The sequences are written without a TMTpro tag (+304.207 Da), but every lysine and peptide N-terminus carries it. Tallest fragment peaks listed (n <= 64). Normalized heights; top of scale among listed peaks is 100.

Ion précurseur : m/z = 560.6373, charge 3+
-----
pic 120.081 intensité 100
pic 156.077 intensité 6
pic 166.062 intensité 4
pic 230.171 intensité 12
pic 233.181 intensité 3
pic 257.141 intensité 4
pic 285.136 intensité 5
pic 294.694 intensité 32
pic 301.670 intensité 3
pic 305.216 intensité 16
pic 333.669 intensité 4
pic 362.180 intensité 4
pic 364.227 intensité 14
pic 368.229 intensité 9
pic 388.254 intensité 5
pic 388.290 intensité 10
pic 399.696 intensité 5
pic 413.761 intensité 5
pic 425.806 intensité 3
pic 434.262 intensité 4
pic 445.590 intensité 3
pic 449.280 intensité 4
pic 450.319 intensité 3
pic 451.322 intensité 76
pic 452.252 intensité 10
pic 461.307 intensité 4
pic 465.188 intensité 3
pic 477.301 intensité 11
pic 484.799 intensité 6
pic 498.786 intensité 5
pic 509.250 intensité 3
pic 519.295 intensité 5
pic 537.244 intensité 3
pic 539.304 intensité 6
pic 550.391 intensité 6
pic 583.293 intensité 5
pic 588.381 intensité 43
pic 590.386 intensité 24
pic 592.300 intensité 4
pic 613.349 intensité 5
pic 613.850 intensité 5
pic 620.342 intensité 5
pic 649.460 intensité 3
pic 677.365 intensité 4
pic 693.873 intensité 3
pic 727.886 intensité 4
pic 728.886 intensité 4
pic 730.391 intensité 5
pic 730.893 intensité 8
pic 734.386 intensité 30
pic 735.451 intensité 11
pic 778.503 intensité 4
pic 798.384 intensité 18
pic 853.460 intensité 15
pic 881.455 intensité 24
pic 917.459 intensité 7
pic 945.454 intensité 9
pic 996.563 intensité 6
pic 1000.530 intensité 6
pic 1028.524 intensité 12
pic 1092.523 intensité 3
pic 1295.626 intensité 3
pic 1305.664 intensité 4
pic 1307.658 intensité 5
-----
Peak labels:
120.081 imm(F)
257.141 int(FH-CO)
285.136 int(FH)
294.694 y2^2+
305.216 cleaved tag
368.229 y3^2+
451.322 y1
452.252 b1
498.786 y6^2+
519.295 b2-CH4SO
539.304 p-CH4SO^3+
583.293 b2
588.381 y2
620.342 b3-CH4SO
677.365 b4-CH4SO
734.386 b5-CH4SO
735.451 y3
798.384 b5
881.455 b6-CH4SO
917.459 a6
945.454 b6
996.563 y6
1028.524 b7-CH4SO
1092.523 b7
Shortlist: {"M[Oxidation]MTGGFFHK": "confident"}
Monoisotopic mass: 1678.8821 Da | Mass error: +4.8 ppm | Matched intensity: 66% | Cleavages seen: 7 of 8 | Protein match: 4-aminobutyrate aminotransferase, mitochondrial (Abat, P61922) | Organism: Mus musculus | Precursor neutral mass: 1678.890 Da

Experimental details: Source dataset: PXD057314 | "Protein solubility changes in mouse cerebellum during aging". This sample is of Mus musculus origin. Tissue fractions separated on short gels, in-gel trypsin digestion, TMT 18-plex labelling, pooling, basic pH RP offline fractionation, then nano C18 RP LC-MS/MS (90 min) on Orbitrap Exploris 480 in data-dependent HCD mode. The sample: run type: fraction series; material: cerebellum; fraction: 30. Proteolysis: trypsin. The spectra come from Orbitrap Exploris 480, and fragmentation was by HCD.